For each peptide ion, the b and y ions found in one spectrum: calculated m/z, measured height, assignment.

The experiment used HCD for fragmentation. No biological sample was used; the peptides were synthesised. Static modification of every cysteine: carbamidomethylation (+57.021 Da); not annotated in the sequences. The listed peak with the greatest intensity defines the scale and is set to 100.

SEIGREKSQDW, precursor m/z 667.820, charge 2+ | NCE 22
- 205.097, 4 (y1)
- 217.082, 9 (b2)
- 320.124, 7 (y2)
- 448.183, 3 (y3)
- 508.262, 11 (b9++)
- 535.215, 6 (y4)
- 543.289, 3 (b5)
- 559.783, 22 (y9++)
- 565.775, 100 (b10++)
- 624.304, 2 (y10++)
- 663.310, 2 (y5)
- 672.331, 5 (b6)
- 800.426, 16 (b7)
- 887.458, 6 (b8)
- 1005.475, 4 (y8)
- 1015.517, 6 (b9)
- 1118.559, 3 (y9)
- 1130.544, 2 (b10)

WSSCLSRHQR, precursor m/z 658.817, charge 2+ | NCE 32
- 175.119, 100 (y1)
- 274.119, 18 (b2)
- 303.178, 30 (y2)
- 440.236, 52 (y3)
- 478.746, 15 (y7++)
- 507.732, 11 (b8++)
- 522.262, 25 (y8++)
- 565.778, 30 (y9++)
- 877.398, 28 (b7)
- 1014.457, 14 (b8)
- 1142.516, 52 (b9)

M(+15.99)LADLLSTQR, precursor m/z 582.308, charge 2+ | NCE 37
- 175.119, 21 (y1)
- 261.127, 49 (b2)
- 303.178, 5 (y2)
- 332.164, 24 (b3)
- 404.225, 10 (y3)
- 447.191, 14 (b4)
- 491.257, 53 (y4)
- 560.275, 3 (b5)
- 604.341, 57 (y5)
- 717.425, 66 (y6)
- 832.452, 70 (y7)
- 903.489, 100 (y8)
- 1016.573, 15 (y9)

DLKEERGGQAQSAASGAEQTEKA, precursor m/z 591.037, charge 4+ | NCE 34
- 218.150, 100 (y2)
- 229.118, 27 (b2)
- 288.653, 6 (y5++)
- 338.505, 5 (b9+++)
- 347.193, 28 (y3)
- 353.174, 8 (y6++)
- 357.213, 5 (b3)
- 362.184, 6 (b10+++)
- 388.693, 8 (y7++)
- 404.870, 14 (b11+++)
- 414.714, 3 (b7++)
- 417.204, 6 (y8++)
- 433.881, 42 (b12+++)
- 443.225, 6 (b8++)
- 448.240, 77 (y4)
- 457.560, 5 (b13+++)
- 460.720, 22 (y9++)
- 481.239, 3 (b14+++)
- 486.256, 11 (b4)
- 496.238, 3 (y10++)
- 507.254, 61 (b9++)
- 510.250, 12 (b15+++)
- 542.773, 83 (b10++)
- 575.273, 5 (y12++)
- 576.299, 55 (y5)
- 606.802, 78 (b11++)
- 615.298, 6 (b5)
- 650.318, 97 (b12++)
- 685.837, 66 (b13++)
- 705.341, 62 (y6)
- 721.355, 31 (b14++)
- 749.372, 3 (y22+++)
- 764.871, 6 (b15++)
- 771.400, 6 (b6)
- 776.378, 34 (y7)
- 793.382, 17 (b16++)
- 828.421, 3 (b7)
- 828.900, 6 (b17++)
- 833.400, 58 (y8)
- 893.422, 5 (b18++)
- 920.432, 58 (y9)
- 991.469, 25 (y10)
- 1013.501, 6 (b9)
- 1062.506, 3 (y11)
- 1084.538, 8 (b10)
- 1212.597, 3 (b11)

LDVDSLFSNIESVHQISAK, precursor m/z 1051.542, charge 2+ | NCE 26
- 305.182, 43 (y3)
- 530.246, 29 (b5)
- 546.325, 29 (y5)
- 643.330, 29 (b6)
- 683.383, 57 (y6)
- 830.439, 29 (y15++)
- 869.484, 43 (y8)
- 887.952, 29 (y16++)
- 937.486, 43 (y17++)
- 998.527, 71 (y9)
- 1225.654, 43 (y11)
- 1312.686, 100 (y12)
- 1459.754, 100 (y13)

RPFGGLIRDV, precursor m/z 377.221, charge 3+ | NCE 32
- 118.086, 4 (y1)
- 195.111, 13 (y3++)
- 233.113, 3 (y2)
- 254.161, 40 (b2)
- 389.214, 40 (y3)
- 401.230, 11 (b3)
- 458.251, 15 (b4)
- 487.277, 27 (y9++)
- 502.298, 100 (y4)
- 515.273, 80 (b5)
- 615.382, 13 (y5)
- 628.357, 13 (b6)
- 672.404, 10 (y6)
- 729.425, 18 (y7)

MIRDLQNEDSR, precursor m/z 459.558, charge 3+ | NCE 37
- 175.119, 24 (y1)
- 201.120, 4 (b3++)
- 258.634, 8 (b4++)
- 262.151, 100 (y2)
- 315.176, 1 (b5++)
- 377.178, 25 (y3)
- 401.233, 5 (b3)
- 506.221, 16 (y4)
- 516.260, 46 (b4)
- 558.261, 9 (b9++)
- 566.771, 7 (y9++)
- 620.263, 34 (y5)
- 623.313, 9 (y10++)
- 629.344, 17 (b5)
- 748.322, 2 (y6)
- 757.403, 12 (b6)
- 861.406, 1 (y7)
- 871.445, 5 (b7)
- 976.433, 1 (y8)

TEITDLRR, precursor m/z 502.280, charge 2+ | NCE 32
- 175.119, 76 (y1)
- 231.098, 96 (b2)
- 280.169, 7 (y4++)
- 330.693, 14 (y5++)
- 344.182, 11 (b3)
- 387.235, 100 (y6++)
- 444.304, 29 (y3)
- 445.229, 4 (b4)
- 451.756, 19 (y7++)
- 559.331, 8 (y4)
- 560.256, 6 (b5)
- 660.379, 18 (y5)
- 773.463, 13 (y6)
- 829.441, 23 (b7)

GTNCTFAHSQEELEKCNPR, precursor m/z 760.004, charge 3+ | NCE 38
- 159.076, 26 (b2)
- 175.119, 56 (y1)
- 272.172, 41 (y2)
- 273.119, 9 (b3)
- 386.215, 26 (y3)
- 523.258, 11 (y8++)
- 546.245, 83 (y4)
- 674.340, 100 (y5)
- 695.325, 32 (y11++)
- 763.854, 66 (y12++)
- 799.373, 25 (y13++)
- 803.383, 82 (y6)
- 872.907, 13 (y14++)
- 916.467, 80 (y7)
- 923.431, 8 (y15++)
- 1003.920, 11 (b17++)
- 1045.510, 53 (y8)
- 1174.552, 35 (y9)
- 1233.495, 8 (b11)
- 1302.611, 35 (y10)
- 1389.643, 69 (y11)

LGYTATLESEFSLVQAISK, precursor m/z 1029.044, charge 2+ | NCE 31
- 147.113, 13 (y1)
- 171.113, 6 (b2)
- 234.145, 75 (y2)
- 334.176, 28 (b3)
- 347.229, 37 (y3)
- 418.266, 61 (y4)
- 435.224, 28 (b4)
- 506.261, 26 (b5)
- 546.325, 83 (y5)
- 561.314, 5 (y10++)
- 607.309, 28 (b6)
- 645.393, 54 (y6)
- 720.393, 13 (b7)
- 758.477, 28 (y7)
- 845.509, 58 (y8)
- 849.435, 15 (b8)
- 972.502, 2 (y18++)
- 992.578, 55 (y9)
- 1065.510, 3 (b10)
- 1121.620, 32 (y10)
- 1208.652, 85 (y11)
- 1337.695, 100 (y12)
- 1450.779, 38 (y13)
- 1551.826, 33 (y14)
- 1622.864, 12 (y15)